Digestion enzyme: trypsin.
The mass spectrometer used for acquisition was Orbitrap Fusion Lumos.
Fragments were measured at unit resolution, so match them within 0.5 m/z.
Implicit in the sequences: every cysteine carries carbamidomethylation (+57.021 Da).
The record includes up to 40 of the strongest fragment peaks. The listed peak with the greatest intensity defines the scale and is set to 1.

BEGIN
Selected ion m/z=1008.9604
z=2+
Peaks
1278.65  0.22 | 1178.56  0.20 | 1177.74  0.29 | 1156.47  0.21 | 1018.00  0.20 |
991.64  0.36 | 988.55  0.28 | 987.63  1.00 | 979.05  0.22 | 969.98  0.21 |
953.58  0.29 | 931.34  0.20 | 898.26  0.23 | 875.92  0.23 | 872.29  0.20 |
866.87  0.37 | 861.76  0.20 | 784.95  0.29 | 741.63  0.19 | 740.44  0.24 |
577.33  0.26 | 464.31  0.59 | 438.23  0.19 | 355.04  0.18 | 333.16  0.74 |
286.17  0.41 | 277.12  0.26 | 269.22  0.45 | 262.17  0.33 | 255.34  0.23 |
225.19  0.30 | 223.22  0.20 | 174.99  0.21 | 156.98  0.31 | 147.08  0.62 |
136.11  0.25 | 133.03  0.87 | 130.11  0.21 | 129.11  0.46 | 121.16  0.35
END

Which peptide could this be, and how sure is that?
(carb)-LEYNYNSHNVYIMADK
Match confidence: 0.85
Other candidates: none

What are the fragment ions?
147.08	y1
262.17	y2
333.16	y3
464.31	y4
577.33	y5
740.44	y6
953.58	y8
1177.74	y10
784.95	y13^2+
866.87	y14^2+
931.34	y15^2+
156.98	b1
286.17	b2
129.11	a1
136.11	imm(Y)

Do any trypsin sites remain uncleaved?
Count: 0.